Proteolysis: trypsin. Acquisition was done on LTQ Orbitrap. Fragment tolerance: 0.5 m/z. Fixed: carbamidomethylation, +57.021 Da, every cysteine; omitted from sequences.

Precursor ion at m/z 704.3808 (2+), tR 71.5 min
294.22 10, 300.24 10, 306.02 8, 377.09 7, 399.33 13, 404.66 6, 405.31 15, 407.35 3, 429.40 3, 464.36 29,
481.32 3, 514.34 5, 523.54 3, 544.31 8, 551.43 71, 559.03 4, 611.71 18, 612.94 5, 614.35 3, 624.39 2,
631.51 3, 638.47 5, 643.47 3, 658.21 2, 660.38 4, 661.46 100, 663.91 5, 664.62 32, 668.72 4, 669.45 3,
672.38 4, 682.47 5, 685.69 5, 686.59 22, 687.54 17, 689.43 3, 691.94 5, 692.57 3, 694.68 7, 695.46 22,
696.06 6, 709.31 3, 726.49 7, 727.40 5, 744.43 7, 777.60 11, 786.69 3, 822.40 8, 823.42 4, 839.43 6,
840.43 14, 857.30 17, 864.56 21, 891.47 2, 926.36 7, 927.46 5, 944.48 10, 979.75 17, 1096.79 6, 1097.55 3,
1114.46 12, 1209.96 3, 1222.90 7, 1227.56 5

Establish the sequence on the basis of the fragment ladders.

The 2+ precursor ion, m/z 704.3808, has neutral mass 1406.747 Da.

Beginning at water plus a proton (19.018), read the y ions from the C-terminus:
y2 294.22: +275.20 = maybe C(+57.02) + D, or F + K/Q, or K/Q + M(+15.99); order not shown
y3 407.35: +113.13 = L/I
y4 464.36: +57.01 = G
y5 551.43: +87.07 = S
y6 664.62: +113.19 = L/I
y7 777.60: +112.98 = L/I
y8 864.56: +86.96 = S
y9 979.75: +115.19 = D
The last y ion falls 428.00 short of MH+, which corresponds to a stretch of undetermined residues

For the b series, read from the N-terminus and start from a proton (1.007):
b? 429.40: +428.39 = a stretch of undetermined residues
b? 544.31: +114.91 = D
b? 744.43: +200.12 = maybe A + E, or L/I + S, or T + V; order not shown
b? 857.30: +112.87 = L/I
b? 944.48: +87.18 = S
b? 1114.46: +169.98 = maybe A + V, or G + L/I; order not shown
b? 1227.56: +113.10 = L/I
How far from the last b ion to MH+ minus water? 162.18 = a stretch of undetermined residues

From these steps alone: [428.39 Da]DSLLSGLL[162.18 Da]. I and L are not distinguished.

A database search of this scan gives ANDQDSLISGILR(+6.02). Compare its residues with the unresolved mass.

- ANDQ: calculated 428.166, observed 428.39
- R(+6.02): calculated 162.121, observed 162.18
Peptide mass: 1406.746 Da (calculated).

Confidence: 99%
Peak labels:
- y2, 294.22
- y3, 407.35
- y4, 464.36
- y5, 551.43
- y6, 664.62
- y7, 777.60
- y8, 864.56
- y9, 979.75
- y11^2, 611.71
- b4, 429.40
- b5, 544.31
- b7, 744.43
- b8, 857.30
- b9, 944.48
- b11, 1114.46
- b12, 1227.56
- b6-NH3, 614.35
- b7-H2O, 726.49
- b8-H2O, 839.43
- b8-NH3, 840.43
- b9-H2O, 926.36
- prec-H2O^2, 695.46